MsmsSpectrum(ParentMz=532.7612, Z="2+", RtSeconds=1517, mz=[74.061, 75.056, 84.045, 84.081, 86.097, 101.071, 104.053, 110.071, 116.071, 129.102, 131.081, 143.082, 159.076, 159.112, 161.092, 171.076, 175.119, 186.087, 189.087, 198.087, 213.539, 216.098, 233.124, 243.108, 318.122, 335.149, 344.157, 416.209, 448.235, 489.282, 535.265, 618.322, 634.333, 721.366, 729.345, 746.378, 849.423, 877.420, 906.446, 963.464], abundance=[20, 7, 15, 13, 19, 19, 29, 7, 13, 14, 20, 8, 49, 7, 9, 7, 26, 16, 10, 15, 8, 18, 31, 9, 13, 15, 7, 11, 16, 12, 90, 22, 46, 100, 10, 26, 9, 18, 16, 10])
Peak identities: a(1) (74.061); imm Q-NH3 (84.045); imm L/I (86.097); imm Q (101.071); a(2) (131.081); b(2) (159.076); y(1) (175.119); int GQ (186.087); b(3)-H2O (198.087); b(3) (216.098); int GGQ (243.108); y(2)-NH3 (318.122); y(2) (335.149); b(4) (344.157); y(7)-H2O++ (416.209); y(3) (448.235); y(4) (535.265); y(5) (634.333); y(6) (721.366); y(7) (849.423); y(8) (906.446); y(9) (963.464)
First choice: TGGQSVSLC(+57.02)R, probability 0.99
Modified residues: carbamidomethylation on C9; Formula: C41H73N15O16S; Theoretical neutral mass: 1063.5080 Da; Share of listed intensity explained: 69%; Bond coverage: 9 of 9; Measured neutral mass: 1063.508 Da; Stretches of unproven order: none

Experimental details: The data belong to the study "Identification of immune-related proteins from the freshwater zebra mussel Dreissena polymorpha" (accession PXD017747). Organism: Dreissena polymorpha. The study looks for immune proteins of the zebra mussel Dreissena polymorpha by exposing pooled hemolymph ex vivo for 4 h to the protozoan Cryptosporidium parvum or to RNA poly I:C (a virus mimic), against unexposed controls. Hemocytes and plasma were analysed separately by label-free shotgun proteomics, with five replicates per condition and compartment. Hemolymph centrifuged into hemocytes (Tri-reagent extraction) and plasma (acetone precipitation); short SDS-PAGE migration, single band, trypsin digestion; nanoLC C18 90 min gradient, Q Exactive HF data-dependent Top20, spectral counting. Digestion of the proteins employed trypsin. Acquisition was done on Q Exactive HF.